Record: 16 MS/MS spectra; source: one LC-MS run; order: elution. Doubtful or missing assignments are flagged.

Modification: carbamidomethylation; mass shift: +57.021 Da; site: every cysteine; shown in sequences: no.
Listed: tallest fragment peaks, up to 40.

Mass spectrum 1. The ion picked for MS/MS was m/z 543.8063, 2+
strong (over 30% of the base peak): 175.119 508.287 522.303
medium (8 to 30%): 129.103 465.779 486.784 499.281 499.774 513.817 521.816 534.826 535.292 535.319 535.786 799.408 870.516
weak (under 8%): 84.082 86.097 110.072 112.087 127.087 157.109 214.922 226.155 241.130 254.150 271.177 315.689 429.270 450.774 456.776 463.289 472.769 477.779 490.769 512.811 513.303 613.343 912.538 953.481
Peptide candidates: no reliable match
Precursor neutral mass: 1085.598 Da

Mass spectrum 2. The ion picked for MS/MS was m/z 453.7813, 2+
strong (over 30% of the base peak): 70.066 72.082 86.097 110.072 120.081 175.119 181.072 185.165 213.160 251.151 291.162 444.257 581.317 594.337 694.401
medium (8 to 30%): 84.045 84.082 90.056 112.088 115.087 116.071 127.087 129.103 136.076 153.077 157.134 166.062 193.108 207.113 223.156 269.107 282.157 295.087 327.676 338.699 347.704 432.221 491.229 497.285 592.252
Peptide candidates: none found
Precursor neutral mass: 905.548 Da

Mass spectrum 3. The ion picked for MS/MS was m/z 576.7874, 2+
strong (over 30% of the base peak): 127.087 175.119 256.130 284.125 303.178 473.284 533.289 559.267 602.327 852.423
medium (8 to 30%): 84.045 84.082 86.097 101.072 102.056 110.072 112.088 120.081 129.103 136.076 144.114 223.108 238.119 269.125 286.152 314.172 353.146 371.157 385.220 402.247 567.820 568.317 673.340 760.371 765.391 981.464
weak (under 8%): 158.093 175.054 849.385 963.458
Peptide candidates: unidentified
Precursor neutral mass: 1151.560 Da

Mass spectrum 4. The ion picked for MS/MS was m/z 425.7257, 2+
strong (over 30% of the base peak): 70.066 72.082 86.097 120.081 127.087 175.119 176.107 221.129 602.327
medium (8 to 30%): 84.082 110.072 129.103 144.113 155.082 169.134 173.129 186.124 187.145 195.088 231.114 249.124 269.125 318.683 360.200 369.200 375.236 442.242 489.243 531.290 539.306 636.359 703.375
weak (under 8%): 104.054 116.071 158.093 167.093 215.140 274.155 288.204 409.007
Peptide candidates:
- FTLEQGR (confidence 0.90)
Error: +2.8 ppm; Protein: Putative lipopolysaccharide transport protein B: ATP-binding component of ABC superfamily (lptB, A0A0S4KQL7); Precursor neutral mass: 849.437 Da; Order taken from the database: Q5-G6
Ions assigned:
86.097  Imm-L/I
120.081  Imm-F
158.093  y(1)-NH3
175.119  y(1)
221.129  a(2)
231.114  b(2)-H2O
249.124  b(2)
360.200  y(3)
489.243  y(4)
602.327  y(5)
703.375  y(6)

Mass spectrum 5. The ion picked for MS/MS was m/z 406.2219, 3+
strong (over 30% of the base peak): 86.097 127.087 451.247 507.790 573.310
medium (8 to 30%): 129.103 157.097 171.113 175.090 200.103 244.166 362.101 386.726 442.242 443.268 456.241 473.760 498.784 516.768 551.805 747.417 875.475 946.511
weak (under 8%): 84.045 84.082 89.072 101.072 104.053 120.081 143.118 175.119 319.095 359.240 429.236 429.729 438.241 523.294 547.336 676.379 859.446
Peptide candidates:
- AMEQRELARL (confidence 0.85)
Error: +3.7 ppm; Protein: Putative Response regulator, CheY-like (NITINOP_1548, A0A0S4KVV2); Precursor neutral mass: 1215.644 Da; Order taken from the database: Q4-L7, A8-L10
Ions assigned:
84.045  Imm-E-H2O
86.097  Imm-L/I
101.072  Imm-Q
104.053  Imm-M
175.090  a(2)
359.240  y(3)
443.268  y(7)++
498.784  y(8)-H2O++
507.790  y(8)++
573.310  y(9)++
Likely co-fragmented peptide: IGVAQAERFPK [z=3] - b(2) 171.113, y(2) 244.166, y(4) 547.336, y(5) 676.379, y(6) 747.417, y(7) 875.475, y(8) 946.511

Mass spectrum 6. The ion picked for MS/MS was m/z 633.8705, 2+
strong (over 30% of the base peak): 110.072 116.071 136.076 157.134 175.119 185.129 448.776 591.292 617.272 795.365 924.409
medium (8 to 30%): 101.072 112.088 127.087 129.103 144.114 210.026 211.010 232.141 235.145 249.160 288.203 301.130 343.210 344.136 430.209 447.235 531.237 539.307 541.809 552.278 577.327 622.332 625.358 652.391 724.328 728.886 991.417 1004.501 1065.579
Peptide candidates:
- IAADNILGRPAR (confidence 0.90)
Error: +4.8 ppm; Protein: Multifunctional NAD(FAD)-dependent oxidoreductase/hodanese domain-/SirA-like redox domain/Peroxiredoxin domain-containing protein (NITINOP_0623, A0A0S4KR04); Precursor neutral mass: 1265.726 Da; Order taken from the database: A3-D4, N5-R9, P10-A11
Ions assigned:
112.088  Imm-R-NH3
157.134  a(2)
175.119  y(1)
185.129  b(2)
343.210  y(3)
448.776  y(8)++
539.307  y(5)-NH3
541.809  y(10)++
577.327  y(11)++
625.358  p-NH3++
652.391  y(6)-NH3
1065.579  y(10)-NH3

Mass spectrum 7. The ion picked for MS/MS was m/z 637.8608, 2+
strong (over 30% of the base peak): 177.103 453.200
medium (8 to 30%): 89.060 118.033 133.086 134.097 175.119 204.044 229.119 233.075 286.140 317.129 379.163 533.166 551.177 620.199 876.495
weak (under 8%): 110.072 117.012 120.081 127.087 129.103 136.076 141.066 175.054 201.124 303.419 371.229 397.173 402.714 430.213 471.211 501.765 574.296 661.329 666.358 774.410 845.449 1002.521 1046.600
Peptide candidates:
- VEGLPLFSSGLR (confidence 0.85)
Error: +3.1 ppm; Protein: Multicopper oxidase (NITINOP_1014, A0A0S4KPR2); Precursor neutral mass: 1273.707 Da; Order taken from the database: V1-E2, P5-L6, F7-L11
Ions assigned:
120.081  Imm-F
175.119  y(1)
201.124  a(2)
229.119  b(2)
286.140  b(3)
666.358  y(6)
876.495  y(8)
1046.600  y(10)

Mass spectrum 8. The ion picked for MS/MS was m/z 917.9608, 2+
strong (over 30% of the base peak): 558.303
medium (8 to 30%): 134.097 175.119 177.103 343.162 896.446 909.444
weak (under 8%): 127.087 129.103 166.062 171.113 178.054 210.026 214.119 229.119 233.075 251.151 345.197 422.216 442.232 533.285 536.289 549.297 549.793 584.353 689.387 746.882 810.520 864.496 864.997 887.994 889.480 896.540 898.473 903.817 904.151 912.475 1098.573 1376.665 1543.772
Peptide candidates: unknown
Precursor neutral mass: 1833.907 Da

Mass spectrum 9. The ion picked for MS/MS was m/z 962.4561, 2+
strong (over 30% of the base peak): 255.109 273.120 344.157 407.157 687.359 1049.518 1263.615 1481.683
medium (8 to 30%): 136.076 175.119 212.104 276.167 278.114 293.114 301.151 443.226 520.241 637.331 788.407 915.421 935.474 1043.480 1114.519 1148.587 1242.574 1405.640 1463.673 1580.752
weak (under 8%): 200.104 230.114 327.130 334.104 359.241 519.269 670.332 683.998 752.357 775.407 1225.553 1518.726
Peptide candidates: unassigned
Precursor neutral mass: 1922.898 Da

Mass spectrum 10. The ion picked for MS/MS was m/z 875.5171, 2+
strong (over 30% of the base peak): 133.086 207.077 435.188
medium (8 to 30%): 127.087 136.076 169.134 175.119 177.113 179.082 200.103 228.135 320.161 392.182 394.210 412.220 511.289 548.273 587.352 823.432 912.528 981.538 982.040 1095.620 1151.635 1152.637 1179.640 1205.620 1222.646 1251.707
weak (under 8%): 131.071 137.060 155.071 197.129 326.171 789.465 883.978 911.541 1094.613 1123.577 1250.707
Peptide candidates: not identified
Precursor neutral mass: 1749.020 Da

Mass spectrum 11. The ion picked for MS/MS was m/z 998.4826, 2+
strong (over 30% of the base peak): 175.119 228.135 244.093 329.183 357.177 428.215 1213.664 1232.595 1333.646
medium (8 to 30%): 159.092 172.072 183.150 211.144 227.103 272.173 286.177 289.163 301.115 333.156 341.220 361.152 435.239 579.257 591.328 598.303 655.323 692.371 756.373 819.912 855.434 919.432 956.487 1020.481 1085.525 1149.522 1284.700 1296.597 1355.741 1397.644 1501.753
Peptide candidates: unassigned
Precursor neutral mass: 1994.951 Da

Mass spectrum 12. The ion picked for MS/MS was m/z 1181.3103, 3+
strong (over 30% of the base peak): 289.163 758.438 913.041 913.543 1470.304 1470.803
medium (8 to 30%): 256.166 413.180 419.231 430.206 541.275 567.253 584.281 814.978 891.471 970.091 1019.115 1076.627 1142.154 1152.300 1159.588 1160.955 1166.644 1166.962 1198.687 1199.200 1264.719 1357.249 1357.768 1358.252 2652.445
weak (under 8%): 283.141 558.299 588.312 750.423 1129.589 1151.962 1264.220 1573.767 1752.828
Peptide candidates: none found
Precursor neutral mass: 3540.909 Da

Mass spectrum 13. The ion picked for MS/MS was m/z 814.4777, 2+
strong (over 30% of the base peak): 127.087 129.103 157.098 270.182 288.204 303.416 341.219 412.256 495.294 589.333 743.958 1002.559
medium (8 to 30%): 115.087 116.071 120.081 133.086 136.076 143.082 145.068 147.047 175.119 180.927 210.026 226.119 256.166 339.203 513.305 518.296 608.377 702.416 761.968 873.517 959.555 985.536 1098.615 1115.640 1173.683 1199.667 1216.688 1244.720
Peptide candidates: none found
Precursor neutral mass: 1626.941 Da

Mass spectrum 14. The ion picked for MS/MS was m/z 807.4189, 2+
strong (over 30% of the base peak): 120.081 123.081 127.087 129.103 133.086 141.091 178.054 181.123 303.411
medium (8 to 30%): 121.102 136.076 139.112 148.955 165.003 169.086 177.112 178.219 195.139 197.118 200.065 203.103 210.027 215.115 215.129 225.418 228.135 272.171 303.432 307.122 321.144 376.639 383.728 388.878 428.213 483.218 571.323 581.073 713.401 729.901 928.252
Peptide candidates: unidentified
Precursor neutral mass: 1612.823 Da

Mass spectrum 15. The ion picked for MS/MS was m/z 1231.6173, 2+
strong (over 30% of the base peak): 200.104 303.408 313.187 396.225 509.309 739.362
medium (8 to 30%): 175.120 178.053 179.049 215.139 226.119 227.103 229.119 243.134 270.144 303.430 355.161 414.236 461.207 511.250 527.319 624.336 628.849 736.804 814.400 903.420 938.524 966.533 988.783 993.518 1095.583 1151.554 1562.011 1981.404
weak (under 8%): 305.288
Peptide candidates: no peptide assigned
Precursor neutral mass: 2461.220 Da

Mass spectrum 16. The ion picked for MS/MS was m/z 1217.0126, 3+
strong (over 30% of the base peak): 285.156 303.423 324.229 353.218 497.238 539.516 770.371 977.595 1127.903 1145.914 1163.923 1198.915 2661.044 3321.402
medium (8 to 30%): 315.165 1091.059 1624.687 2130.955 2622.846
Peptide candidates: unidentified
Precursor neutral mass: 3648.016 Da

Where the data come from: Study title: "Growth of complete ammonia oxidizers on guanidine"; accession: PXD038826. The sample material stems from Candidatus Nitrospira inopinata. Cleaved with trypsin. Spectra from Q Exactive HF, fragmentation method HCD.